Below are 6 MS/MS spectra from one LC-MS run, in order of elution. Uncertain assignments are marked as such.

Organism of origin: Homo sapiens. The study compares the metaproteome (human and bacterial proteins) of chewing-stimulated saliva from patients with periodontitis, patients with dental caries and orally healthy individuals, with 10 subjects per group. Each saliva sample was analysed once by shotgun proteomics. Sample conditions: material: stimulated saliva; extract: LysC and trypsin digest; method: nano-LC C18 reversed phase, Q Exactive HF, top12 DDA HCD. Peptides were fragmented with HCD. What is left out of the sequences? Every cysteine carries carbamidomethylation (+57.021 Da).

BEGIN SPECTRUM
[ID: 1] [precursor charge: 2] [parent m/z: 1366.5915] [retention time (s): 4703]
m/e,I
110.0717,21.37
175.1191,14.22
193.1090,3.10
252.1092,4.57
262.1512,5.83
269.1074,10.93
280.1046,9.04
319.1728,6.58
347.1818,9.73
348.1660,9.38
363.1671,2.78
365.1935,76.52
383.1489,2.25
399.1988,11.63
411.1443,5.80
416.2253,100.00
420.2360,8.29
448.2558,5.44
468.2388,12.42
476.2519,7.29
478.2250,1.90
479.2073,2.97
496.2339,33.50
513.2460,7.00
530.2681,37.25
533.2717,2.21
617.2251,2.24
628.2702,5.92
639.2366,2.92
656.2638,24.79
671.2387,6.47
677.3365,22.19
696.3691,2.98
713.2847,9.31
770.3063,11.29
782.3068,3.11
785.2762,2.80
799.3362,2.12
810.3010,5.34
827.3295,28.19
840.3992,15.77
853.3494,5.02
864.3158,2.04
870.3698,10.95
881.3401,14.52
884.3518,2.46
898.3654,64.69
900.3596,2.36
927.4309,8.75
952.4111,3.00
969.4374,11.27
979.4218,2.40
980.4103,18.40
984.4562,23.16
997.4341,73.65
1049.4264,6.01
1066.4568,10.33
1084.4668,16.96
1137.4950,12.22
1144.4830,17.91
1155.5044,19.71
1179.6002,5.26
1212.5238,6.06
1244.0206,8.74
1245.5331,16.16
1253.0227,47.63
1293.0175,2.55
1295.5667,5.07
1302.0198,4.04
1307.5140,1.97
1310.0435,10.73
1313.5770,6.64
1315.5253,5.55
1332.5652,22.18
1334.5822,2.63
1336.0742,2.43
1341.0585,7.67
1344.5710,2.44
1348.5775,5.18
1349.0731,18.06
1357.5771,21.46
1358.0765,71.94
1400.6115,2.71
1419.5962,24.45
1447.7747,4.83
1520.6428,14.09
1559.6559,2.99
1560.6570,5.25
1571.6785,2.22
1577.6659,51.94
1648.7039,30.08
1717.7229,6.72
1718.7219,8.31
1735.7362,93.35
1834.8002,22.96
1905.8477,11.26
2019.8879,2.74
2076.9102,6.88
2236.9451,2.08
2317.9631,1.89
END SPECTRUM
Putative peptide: INHMCGNAVSAGTSSTCGSYFNPGSR
Conf.: 0.99
Error: +5.4 ppm; Matched intensity: 89%
Interpreted peaks:
416.2253: y4
1735.7362: y17
365.1935: b3
997.4341: b9
1358.0765: prec-NH3 2+
898.3654: b8
1577.6659: y15
1253.0227: y24 2+
530.2681: y5
496.2339: b4
1648.7039: y16
827.3295: b7
656.2638: b5
1419.5962: y13
984.4562: y9
1834.8002: y18
677.3365: y6
1332.5652: y12
1357.5771: prec-H2O 2+
110.0717: imm(H)
1155.5044: b11
980.4103: b9-NH3
1144.4830: y10
1084.4668: b10
1245.5331: y11
840.3992: y7
881.3401: b8-NH3
175.1191: y1
1520.6428: y14
468.2388: a4
1137.4950: b11-H2O
399.1988: y4-NH3
969.4374: a9
1905.8477: y19
870.3698: a8
269.1074: HM internal
1310.0435: y25 2+
1066.4568: b10-H2O
347.1818: b3-H2O
348.1660: b3-NH3
713.2847: b6
927.4309: y8
1244.0206: y24-H2O 2+
1718.7219: y17-NH3
513.2460: y5-NH3
2076.9102: y21
1717.7229: y17-H2O
1313.5770: b13
319.1728: y3
1212.5238: b12
628.2702: a5
262.1512: y2
810.3010: b7-NH3
1560.6570: y15-H2O isotope
1295.5667: b13-H2O
252.1092: NH internal
1559.6559: y15-H2O
479.2073: b4-NH3
639.2366: b5-NH3
2019.8879: y20
1400.6115: b14
979.4218: b9-H2O
383.1489: NHM internal
799.3362: a7
2236.9451: y22
478.2250: b4-H2O

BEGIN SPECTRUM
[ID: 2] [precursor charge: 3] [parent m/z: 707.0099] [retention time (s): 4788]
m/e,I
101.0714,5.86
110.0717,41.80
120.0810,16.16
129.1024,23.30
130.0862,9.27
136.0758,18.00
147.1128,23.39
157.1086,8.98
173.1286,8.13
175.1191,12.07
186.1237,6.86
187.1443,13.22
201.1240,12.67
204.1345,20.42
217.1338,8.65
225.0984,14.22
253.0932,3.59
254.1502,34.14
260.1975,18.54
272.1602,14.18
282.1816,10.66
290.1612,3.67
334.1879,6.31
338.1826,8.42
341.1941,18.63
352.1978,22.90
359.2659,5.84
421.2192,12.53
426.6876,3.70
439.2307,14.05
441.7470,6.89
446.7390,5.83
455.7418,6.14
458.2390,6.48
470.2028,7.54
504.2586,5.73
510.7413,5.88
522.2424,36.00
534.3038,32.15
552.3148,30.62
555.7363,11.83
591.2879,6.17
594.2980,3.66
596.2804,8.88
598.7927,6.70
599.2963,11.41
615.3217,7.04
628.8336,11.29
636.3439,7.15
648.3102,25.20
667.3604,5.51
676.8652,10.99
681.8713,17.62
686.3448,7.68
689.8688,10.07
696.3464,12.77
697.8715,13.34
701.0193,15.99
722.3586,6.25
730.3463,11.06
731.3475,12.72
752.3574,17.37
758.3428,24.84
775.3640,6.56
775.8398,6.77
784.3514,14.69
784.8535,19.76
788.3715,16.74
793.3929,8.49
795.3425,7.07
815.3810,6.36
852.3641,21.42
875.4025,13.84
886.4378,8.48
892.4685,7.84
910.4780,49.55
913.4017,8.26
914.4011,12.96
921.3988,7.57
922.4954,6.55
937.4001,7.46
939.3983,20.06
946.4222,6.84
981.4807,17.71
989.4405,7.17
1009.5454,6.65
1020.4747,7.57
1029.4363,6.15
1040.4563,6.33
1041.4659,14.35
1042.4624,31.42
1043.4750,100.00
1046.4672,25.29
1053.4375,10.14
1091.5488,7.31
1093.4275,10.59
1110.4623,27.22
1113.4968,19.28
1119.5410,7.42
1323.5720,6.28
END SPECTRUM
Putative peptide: TLHSLPFGGVGNSGM(ox)GSYHGK
Conf.: 0.99
Error: +5.9 ppm; Matched intensity: 52%; Taxon: Homo sapiens
Interpreted peaks:
910.4780: b9
110.0717: imm(H)
534.3038: b5-H2O
552.3148: b5
1110.4623: y11
1046.4672: y11-CH4SO
648.3102: y6
147.1128: y1
129.1024: y1-H2O
352.1978: b3
852.3641: y8
204.1345: y2
939.3983: y9
784.8535: y16 2+ isotope
341.1941: y3
136.0758: imm(Y)
752.3574: y16-CH4SO 2+
788.3715: y8-CH4SO
120.0810: imm(F)
784.3514: y16 2+
225.0984: HS internal
439.2307: b4
875.4025: y18-H2O 2+
187.1443: a2
731.3475: y7-CH4SO
201.1240: SL internal
421.2192: b4-H2O
555.7363: y11 2+
1093.4275: y11-NH3
1053.4375: y10
130.0862: y1-NH3
338.1826: LHS internal
173.1286: SL-CO internal
892.4685: b9-H2O
470.2028: y9 2+
989.4405: y10-CH4SO
795.3425: y7
186.1237: y2-H2O
775.8398: y16-NH3 2+
1009.5454: b10
458.2390: PFGGV internal
334.1879: b3-H2O
1323.5720: y14
591.2879: y5
455.7418: b9 2+
446.7390: b9-H2O 2+
504.2586: y4
426.6876: y8 2+

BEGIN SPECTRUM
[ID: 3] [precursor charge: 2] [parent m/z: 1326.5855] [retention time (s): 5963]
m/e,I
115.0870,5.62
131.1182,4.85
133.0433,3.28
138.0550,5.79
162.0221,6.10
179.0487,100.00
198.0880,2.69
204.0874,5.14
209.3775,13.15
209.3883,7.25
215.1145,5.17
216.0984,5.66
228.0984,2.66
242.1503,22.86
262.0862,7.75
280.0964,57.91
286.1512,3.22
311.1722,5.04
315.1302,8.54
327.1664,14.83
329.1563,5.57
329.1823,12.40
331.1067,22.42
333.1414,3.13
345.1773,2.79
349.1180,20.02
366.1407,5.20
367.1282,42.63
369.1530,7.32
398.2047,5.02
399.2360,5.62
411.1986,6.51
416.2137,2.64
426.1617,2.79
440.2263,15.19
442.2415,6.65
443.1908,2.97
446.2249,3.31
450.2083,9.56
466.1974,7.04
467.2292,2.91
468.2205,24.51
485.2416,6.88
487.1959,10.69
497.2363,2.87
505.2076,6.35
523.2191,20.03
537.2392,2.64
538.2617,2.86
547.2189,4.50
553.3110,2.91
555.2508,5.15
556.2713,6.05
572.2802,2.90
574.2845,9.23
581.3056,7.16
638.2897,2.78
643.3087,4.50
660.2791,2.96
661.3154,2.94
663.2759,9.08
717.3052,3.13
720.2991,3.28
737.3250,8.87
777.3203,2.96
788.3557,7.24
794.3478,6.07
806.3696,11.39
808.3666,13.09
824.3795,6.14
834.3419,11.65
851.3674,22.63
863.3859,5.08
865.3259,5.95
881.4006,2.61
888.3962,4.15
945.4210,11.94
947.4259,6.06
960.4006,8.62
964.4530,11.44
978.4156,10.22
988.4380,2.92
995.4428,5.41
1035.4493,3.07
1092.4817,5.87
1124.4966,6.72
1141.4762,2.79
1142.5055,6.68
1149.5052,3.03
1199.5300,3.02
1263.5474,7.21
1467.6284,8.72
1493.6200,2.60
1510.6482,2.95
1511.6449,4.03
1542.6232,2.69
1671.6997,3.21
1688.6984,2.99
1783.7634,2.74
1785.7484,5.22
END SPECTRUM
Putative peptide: LQSSSASYGGGFGGGSCQLGGGR(cit)GVSTC
Conf.: 0.90
Error: +8.4 ppm; Matched intensity: 60%; Taxon: Homo sapiens
Interpreted peaks:
179.0487: y1
280.0964: y2
367.1282: y3
242.1503: b2
851.3674: y9
523.2191: y5
349.1180: y3-H2O
329.1823: b3
834.3419: y9-NH3
964.4530: y10
806.3696: b8-H2O
978.4156: b11-NH3
574.2845: b6
663.2759: y6-NH3
737.3250: y7
262.0862: y2-H2O
466.1974: y4
1124.4966: b12-H2O
1142.5055: b12
505.2076: y5-H2O
824.3795: b8
794.3478: y8
947.4259: y10-NH3
556.2713: b6-H2O
216.0984: QS internal
329.1563: GGGR(cit) internal
995.4428: b11
215.1145: GR(cit) internal
863.3859: b9-H2O
311.1722: b3-H2O
398.2047: b4-H2O
643.3087: b7-H2O
1511.6449: y16 isotope
133.0433: imm(C(cam))
720.2991: y7-NH3
333.1414: SSSA internal
1199.5300: b13
1688.6984: b18
777.3203: y8-NH3
1510.6482: y16
661.3154: b7
345.1773: GVST internal
1783.7634: b19-H2O
1542.6232: b17-H2O
198.0880: QS-H2O internal
416.2137: b4
881.4006: b9
1493.6200: y16-NH3

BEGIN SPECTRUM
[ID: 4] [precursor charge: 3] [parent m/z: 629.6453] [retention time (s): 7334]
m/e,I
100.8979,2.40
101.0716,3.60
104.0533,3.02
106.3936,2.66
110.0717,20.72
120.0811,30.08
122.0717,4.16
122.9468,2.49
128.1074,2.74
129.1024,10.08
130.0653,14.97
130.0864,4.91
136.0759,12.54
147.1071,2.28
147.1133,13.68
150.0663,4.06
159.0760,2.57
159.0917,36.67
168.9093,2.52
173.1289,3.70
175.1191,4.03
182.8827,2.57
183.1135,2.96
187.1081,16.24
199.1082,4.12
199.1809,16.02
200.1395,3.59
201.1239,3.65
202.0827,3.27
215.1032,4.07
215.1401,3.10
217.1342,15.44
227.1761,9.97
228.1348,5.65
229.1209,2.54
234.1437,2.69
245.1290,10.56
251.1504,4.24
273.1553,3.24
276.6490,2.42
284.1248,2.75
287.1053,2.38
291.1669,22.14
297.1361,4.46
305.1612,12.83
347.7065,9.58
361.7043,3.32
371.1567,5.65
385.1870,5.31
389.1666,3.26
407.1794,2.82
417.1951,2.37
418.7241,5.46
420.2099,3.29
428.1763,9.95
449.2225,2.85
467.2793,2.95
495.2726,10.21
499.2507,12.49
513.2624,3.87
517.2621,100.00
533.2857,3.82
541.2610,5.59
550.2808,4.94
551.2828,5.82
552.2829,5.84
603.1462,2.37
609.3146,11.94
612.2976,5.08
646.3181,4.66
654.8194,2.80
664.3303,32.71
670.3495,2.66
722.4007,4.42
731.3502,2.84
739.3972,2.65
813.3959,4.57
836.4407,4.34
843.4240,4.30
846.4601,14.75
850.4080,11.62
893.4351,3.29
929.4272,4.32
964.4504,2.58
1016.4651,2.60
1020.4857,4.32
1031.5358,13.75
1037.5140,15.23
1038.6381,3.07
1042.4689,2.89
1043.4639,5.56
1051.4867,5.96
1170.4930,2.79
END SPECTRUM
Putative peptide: DKLHN(deam)LNSNWFPEGSK
Conf.: 0.45
Could also be: DKLHNLN(deam)SNWFPEGSK (0.40); another sequence or form (0.15)
Interpreted peaks (best match):
517.2621: y5
159.0917: imm(W)
664.3303: y6
120.0811: imm(F)
291.1669: y3
110.0717: imm(H)
217.1342: FP-CO internal
1037.5140: b9
147.1133: y1
499.2507: y5-H2O
850.4080: y7
245.1290: FP internal
129.1024: y1-H2O
1051.4867: y9
371.1567: PEGS internal
228.1348: LN internal
418.7241: b7 2+
612.2976: b10 2+
130.0864: y1-NH3
646.3181: y6-H2O
813.3959: y14-H2O 2+
836.4407: b7
1020.4857: b9-NH3
251.1504: LH internal
201.1239: N(deam)L-CO internal
200.1395: LN-CO internal
420.2099: y4
202.0827: NS internal
273.1553: y3-H2O
284.1248: PEG internal
234.1437: y2
964.4504: y8
229.1209: N(deam)L internal
417.1951: y7-NH3 2+

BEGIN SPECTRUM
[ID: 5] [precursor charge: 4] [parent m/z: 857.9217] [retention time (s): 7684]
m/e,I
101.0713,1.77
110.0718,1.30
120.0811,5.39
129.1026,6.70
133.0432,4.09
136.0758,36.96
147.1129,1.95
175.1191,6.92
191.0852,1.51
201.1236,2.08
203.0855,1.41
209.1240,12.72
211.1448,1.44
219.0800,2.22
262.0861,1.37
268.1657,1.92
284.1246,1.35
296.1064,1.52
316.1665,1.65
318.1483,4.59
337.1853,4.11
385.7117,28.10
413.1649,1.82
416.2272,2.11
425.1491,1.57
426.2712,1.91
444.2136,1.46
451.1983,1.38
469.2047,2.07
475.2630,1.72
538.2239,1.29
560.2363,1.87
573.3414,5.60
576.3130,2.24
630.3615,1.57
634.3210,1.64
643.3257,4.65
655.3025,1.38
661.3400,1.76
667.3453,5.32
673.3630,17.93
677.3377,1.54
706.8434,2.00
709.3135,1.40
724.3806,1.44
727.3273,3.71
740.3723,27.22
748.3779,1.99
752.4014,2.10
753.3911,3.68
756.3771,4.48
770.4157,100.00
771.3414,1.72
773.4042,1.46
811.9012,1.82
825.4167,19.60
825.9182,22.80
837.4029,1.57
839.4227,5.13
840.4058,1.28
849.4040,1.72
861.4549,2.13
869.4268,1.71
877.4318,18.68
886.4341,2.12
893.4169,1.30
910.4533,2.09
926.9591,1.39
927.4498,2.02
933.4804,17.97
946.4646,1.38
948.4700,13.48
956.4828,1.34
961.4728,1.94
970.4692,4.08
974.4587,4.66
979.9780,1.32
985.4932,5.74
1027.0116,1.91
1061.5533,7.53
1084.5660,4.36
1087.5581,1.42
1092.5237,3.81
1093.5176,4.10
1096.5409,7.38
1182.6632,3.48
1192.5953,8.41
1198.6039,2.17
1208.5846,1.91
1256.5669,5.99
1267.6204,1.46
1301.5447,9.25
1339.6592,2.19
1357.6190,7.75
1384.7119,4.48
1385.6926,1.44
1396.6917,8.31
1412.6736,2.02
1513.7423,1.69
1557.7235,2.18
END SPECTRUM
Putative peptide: KSPIFGPEEVNSVEGNSVSITCYYPPTSVNR isolated at M+1
Conf.: 0.90
Matched intensity: 58%; Taxon: Homo sapiens
Interpreted peaks:
770.4157: y7
136.0758: imm(Y)
385.7117: y7 2+
877.4318: b17-H2O 2+
933.4804: y8
673.3630: y6
1357.6190: y11
1096.5409: y9
175.1191: y1
1256.5669: y10
985.4932: b9
573.3414: b5
120.0811: imm(F)
839.4227: b8-NH3
643.3257: b12 2+
1384.7119: b13
1084.5660: b10
337.1853: y6 2+
133.0432: imm(C(cam))
970.4692: b19-H2O 2+
753.3911: y7-NH3
576.3130: y5
1557.7235: y13
1198.6039: b11
886.4341: b17 2+
752.4014: y7-H2O
201.1236: SI internal
927.4498: b18-NH3 2+
748.3779: b14-H2O 2+
426.2712: b4
1027.0116: b20-H2O 2+
413.1649: GPEE internal
475.2630: y4
1513.7423: b14
634.3210: b12-H2O 2+
425.1491: TCY internal
630.3615: b6
211.1448: PI internal
926.9591: b18-H2O 2+
262.0861: TC internal
284.1246: GPE internal

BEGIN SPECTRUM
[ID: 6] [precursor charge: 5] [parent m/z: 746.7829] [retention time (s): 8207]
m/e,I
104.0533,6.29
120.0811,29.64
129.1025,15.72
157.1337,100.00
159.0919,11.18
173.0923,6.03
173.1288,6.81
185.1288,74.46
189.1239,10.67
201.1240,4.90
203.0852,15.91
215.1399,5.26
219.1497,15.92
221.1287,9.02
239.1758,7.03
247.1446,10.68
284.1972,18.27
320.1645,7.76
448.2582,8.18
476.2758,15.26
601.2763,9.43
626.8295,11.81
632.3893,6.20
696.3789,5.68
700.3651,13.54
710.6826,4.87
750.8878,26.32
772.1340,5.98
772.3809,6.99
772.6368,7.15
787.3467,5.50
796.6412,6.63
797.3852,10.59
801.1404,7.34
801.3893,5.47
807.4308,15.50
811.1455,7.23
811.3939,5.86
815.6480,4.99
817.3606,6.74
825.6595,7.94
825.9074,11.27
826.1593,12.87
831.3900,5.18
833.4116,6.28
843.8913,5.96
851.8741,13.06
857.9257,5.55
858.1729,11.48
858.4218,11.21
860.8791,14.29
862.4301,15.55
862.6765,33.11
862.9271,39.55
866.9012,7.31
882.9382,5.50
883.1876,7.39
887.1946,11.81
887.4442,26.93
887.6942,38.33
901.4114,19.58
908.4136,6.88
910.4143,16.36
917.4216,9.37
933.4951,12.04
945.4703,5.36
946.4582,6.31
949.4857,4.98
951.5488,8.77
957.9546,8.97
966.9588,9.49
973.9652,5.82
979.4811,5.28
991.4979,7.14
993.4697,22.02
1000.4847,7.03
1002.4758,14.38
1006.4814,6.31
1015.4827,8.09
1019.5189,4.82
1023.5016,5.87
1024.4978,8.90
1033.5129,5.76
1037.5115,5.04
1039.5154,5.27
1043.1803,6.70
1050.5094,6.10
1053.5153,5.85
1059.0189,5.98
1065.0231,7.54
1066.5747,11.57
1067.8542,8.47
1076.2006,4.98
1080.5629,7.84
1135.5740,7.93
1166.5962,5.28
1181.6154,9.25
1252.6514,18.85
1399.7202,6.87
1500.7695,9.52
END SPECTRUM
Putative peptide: ALVFVDNHDNQRGHGAGGASILTFWDARLYKMAV
Conf.: 0.90
Error: +3.9 ppm; Matched intensity: 37%
Interpreted peaks:
157.1337: a2
185.1288: b2
120.0811: imm(F)
750.8878: y12 2+
1252.6514: y10
284.1972: b3
807.4308: y13 2+
476.2758: y8 2+
1002.4758: b20 2+
700.3651: y11 2+
626.8295: y10 2+
1066.5747: y9
159.0919: imm(W)
189.1239: y2
1500.7695: y12
951.5488: y8
448.2582: y4
320.1645: y3
1399.7202: y11
104.0533: imm(M)
1050.5094: b21-NH3 2+
1059.0189: b21 2+
945.4703: y26 3+